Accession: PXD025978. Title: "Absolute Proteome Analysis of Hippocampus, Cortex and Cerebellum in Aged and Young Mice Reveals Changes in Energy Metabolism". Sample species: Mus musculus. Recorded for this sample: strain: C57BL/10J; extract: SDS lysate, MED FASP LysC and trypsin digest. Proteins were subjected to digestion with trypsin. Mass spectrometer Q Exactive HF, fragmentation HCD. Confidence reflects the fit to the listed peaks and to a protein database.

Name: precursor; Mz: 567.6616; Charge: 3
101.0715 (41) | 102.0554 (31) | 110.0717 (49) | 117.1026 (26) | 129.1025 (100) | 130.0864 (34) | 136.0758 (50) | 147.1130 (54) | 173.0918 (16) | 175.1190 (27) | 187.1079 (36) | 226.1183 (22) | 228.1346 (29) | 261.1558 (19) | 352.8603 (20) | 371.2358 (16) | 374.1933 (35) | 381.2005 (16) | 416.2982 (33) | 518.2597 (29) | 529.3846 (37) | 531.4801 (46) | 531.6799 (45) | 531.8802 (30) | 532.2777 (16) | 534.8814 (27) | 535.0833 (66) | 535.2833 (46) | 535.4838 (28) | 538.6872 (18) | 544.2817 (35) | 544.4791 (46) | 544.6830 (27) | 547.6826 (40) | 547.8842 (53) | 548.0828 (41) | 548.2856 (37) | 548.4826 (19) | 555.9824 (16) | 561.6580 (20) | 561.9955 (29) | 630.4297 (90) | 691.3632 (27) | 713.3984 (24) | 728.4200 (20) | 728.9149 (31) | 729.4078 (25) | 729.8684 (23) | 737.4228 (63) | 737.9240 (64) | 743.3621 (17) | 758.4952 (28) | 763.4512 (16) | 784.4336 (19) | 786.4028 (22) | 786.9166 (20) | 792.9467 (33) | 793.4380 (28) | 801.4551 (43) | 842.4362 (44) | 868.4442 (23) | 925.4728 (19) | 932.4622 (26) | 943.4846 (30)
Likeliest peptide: VQTRLDETQTLLRK
Assignment confidence: 99%
Formula: C72H129N23O24
Protein: Dynactin subunit 1 (Dctn1, O08788)
Position in protein: 994-1007
Organism: Mus musculus
Precursor neutral mass: 1699.963 Da
Annotated peaks: immonium Q at 101.07; immonium E at 102.06; y1-H2O at 129.10; y1-NH3 at 130.09; y1 at 147.11; b2 at 228.13; y6-NH3²⁺ at 371.24; y3 at 416.30; y4 at 529.38; prec-H2O³⁺ at 561.66; prec-H2O³⁺ M+1 at 562.00; y5 at 630.43; b6 at 713.40; y12-H2O²⁺ at 728.42; y12-NH3²⁺ at 728.91; y12²⁺ at 737.42; y12²⁺ M+1 at 737.92; y6 at 758.50; y13-NH3²⁺ at 792.95; y13²⁺ at 801.46; b7 at 842.44; b8-H2O at 925.47; b8 at 943.48